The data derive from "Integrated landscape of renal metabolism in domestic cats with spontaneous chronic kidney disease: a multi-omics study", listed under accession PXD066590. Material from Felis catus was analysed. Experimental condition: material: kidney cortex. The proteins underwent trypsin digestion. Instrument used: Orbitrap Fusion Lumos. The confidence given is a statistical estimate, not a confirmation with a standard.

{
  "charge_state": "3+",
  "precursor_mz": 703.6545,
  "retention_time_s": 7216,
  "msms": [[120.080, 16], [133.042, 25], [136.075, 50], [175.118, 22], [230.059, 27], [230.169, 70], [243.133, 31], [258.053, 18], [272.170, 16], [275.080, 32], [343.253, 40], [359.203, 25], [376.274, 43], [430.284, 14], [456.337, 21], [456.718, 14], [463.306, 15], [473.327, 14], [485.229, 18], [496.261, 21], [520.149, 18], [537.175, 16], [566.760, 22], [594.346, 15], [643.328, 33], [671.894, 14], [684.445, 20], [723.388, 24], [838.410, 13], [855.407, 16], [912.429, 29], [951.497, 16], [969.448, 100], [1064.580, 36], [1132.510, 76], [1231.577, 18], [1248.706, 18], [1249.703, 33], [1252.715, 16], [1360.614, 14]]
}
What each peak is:
* 175.12 = y1 +R
* 272.17 = y2 +P
* 359.20 = y3 +S
* 496.26 = y4 +H
* 643.33 = y5 +F
* 855.41 = y7 +PD
* 912.43 = y8 +G
* 456.72 = y8(2+)
* 969.45 = y9 +G
* 485.23 = y9(2+)
* 1132.51 = y10 +Y
* 566.76 = y10(2+)
* 1231.58 = y11 +V
* 1360.61 = y12 +E
* 275.08 = b2 +C[+57.0215]N
* 537.18 = b4 +FD
* 258.05 = b2-NH3
* 520.15 = b4-NH3
* 133.04 = a1
* 243.13 = internal LE
* 120.08 = imm. F
* 136.08 = imm. Y
Interpretation: C[+57.0215]NFDVLEVYGGPDFHSPR
Reliability: secure
Also possible: -
Mods: carbamidomethylation on C1; Molecular formula: C94H133N25O29S; Precursor error: -0.2 ppm; Intensity explained: 58%; Bonds covered: 13 of 17; Source protein: Cubilin (CUBN, A0ABI7YTC7); Organism: Felis catus; Neutral mass: 2107.942 Da; Order not shown by the fragments: C1-N2, F3-D4, V5-L6, P12-D13